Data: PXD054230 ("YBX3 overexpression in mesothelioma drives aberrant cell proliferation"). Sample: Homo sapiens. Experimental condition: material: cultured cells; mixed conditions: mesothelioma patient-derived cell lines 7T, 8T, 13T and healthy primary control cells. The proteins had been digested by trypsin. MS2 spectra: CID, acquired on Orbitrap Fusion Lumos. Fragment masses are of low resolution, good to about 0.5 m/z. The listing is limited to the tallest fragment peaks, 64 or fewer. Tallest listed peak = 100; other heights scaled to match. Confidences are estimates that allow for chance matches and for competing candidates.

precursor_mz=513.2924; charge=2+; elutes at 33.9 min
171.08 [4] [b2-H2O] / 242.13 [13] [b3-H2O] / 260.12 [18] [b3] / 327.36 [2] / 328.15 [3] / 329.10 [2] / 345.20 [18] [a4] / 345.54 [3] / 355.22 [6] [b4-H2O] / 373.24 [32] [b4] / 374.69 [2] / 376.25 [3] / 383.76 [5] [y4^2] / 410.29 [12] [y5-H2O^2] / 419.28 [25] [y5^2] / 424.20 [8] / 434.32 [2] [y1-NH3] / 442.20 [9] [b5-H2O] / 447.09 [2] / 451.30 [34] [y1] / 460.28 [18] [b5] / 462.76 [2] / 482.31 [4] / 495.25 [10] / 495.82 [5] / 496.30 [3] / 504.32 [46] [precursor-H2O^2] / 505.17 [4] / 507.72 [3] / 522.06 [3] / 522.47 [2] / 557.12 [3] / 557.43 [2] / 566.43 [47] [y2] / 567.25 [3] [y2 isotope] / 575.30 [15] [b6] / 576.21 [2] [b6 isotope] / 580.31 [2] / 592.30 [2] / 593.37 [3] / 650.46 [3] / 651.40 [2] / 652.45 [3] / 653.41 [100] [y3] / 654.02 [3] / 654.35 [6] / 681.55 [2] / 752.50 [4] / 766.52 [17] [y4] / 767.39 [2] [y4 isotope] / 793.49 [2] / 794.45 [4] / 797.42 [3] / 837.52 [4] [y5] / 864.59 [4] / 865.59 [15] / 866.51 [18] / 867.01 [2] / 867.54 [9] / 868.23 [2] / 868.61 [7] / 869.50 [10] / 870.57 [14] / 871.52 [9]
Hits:
1. TSALSDK(tmtpro) - 0.99
Formula: C37[13C]7H77N9[15N]2O16; Calculated monoisotopic mass: 1024.5725 Da; Explained intensity: 69%; Backbone bonds with an ion: 5 of 6; Species: Bos taurus; Precursor neutral mass: 1024.570 Da; Order not shown by the fragments: T1-S2